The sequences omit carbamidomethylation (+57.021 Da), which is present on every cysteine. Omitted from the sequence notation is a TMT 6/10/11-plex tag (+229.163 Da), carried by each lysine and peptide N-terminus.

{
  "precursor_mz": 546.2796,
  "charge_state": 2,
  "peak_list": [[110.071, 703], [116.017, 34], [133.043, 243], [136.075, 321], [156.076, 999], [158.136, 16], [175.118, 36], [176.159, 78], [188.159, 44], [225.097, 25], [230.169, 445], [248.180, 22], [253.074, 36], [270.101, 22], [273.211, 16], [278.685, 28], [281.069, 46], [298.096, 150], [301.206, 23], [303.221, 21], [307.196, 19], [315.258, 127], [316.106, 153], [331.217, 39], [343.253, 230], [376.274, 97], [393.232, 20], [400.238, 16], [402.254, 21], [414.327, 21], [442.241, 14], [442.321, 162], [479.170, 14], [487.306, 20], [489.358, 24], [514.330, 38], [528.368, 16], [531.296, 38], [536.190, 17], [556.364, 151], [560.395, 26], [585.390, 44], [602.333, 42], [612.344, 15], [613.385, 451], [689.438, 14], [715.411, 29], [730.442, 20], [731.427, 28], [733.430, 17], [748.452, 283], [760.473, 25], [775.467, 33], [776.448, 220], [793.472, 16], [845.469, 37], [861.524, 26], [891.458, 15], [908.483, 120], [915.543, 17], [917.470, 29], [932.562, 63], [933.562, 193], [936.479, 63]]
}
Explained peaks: 110.071 is imm H | 133.043 is imm C(cam) | 136.075 is imm Y | 156.076 is y1 | 230.169 is cleaved tag | 298.096 is y2-H2O | 315.258 is a1 | 316.106 is y2 | 343.253 is b1 | 414.327 is a2 | 442.321 is b2 | 479.170 is y3 | 528.368 is a3 | 536.190 is y4 | 556.364 is b3 | 585.390 is a4 | 613.385 is b4 | 748.452 is a5 | 776.448 is b5 | 908.483 is a6 | 936.479 is b6
Peptide: IVNGYCH
ID confidence: high
PTMs: only the fixed ones | Mass error: +1.3 ppm | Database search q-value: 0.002 | Protein match: Uncharacterized protein (NEMVEDRAFT_v1g11770, A7SBY8) | Neutral mass: 1090.545 Da | Specificity: one end was not made by the enzyme

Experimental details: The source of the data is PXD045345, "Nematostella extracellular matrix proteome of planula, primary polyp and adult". Species: Nematostella vectensis. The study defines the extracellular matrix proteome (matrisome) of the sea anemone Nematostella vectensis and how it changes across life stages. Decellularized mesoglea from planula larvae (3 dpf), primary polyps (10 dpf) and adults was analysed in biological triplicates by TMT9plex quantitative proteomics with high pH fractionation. The proteins were cleaved with trypsin. What were the spectra measured on? Q Exactive.